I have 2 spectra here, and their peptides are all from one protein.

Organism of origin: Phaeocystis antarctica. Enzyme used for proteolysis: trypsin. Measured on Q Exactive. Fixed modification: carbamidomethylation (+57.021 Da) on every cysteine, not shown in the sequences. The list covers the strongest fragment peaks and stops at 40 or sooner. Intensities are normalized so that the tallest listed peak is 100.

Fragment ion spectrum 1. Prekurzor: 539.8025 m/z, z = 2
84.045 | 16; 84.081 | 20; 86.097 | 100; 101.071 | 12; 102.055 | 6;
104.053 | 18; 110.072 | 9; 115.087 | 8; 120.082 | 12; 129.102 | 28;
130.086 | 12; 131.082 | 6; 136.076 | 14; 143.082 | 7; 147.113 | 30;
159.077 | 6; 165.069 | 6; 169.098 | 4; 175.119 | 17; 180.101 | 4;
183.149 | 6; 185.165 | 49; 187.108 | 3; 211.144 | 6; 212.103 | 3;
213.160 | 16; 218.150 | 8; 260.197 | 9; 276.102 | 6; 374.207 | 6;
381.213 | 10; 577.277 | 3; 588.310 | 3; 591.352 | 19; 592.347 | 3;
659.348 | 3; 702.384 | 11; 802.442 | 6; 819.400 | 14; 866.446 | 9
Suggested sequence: VIM[Oxidation]QPLYAK (0.99)
Ions assigned: 147.113: y1; 218.150: y2; 381.213: y3; 591.352: y5; 866.446: y7; 213.160: b2; 129.102: y1-18; 130.086: y1-17; 702.384: y6-17; 802.442: y7-64; 185.165: a2; 183.149: PL-28 internal; 211.144: PL internal; 276.102: M[Oxidation]Q internal; 374.207: PLY internal; 84.045: imm. Q-17; 84.081: imm. K-17; 86.097: imm. L/I; 101.071: imm. Q; 104.053: imm. M; 136.076: imm. Y

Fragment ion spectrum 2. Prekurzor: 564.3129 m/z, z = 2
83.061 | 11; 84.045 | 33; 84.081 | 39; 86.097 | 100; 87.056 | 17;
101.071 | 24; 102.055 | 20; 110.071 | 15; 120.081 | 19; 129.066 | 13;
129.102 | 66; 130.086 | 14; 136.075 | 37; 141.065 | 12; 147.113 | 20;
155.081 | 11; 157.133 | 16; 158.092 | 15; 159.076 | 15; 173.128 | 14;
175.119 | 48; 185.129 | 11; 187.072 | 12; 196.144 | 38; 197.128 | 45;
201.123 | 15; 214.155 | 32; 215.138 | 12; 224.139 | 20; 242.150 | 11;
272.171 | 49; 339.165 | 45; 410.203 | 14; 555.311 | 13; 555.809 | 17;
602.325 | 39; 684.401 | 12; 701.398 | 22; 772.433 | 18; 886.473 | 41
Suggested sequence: QLNAVNEAIR (0.99)
Ions assigned: 175.119: y1; 602.325: y5; 701.398: y6; 772.433: y7; 886.473: y8; 242.150: b2; 158.092: y1-17; 224.139: b2-18; 339.165: b3-17; 410.203: b4-17; 101.071: a1; 214.155: a2; 555.311: parent-18^2+; 157.133: AI-28 internal; 185.129: AI internal; 84.045: imm. E-18; 86.097: imm. L/I; 87.056: imm. N; 102.055: imm. E; 555.809: parent-18^2+ iso1

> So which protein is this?
Acetohydroxy-acid reductoisomerase (PANT1444_LOCUS11805, A0A7S0ERF5).

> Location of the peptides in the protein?
VIMQPLYAK (296-304), QLNAVNEAIR (461-470).

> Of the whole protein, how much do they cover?
Coverage 4% (19/496 residues).